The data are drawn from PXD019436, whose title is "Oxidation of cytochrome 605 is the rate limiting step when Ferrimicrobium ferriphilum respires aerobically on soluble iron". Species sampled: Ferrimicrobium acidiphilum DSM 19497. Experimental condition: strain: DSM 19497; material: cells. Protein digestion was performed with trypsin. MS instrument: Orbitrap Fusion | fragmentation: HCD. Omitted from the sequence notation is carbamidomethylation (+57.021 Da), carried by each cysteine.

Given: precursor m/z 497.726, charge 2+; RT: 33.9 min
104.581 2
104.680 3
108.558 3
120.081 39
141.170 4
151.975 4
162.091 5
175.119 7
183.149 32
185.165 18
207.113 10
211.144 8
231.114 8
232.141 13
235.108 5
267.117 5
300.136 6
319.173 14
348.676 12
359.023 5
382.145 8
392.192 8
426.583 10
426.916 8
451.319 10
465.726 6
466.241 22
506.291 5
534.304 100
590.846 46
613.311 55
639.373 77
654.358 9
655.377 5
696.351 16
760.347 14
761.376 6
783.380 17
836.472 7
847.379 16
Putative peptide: FSM[Oxidation]FFGSR
Reliability: high
PTMs: oxidation on M3 | Elemental formula: C46H63N11O12S | Theoretical neutral mass: 993.4378 Da | Matched intensity: 35% | Protein match: Gamma-glutamylputrescine oxidoreductase (puuB2, A0A0D8FXG9) | Residues: 369-376 | Species: Ferrimicrobium acidiphilum | Measured neutral mass: 993.437 Da
What each peak is:
175.119 y1
319.173 y3
466.241 y4
613.311 y5
760.347 y6
847.379 y7
235.108 b2
382.145 b3
696.351 y6-64
783.380 y7-64
207.113 a2
465.726 parent-64^2
120.081 F immonium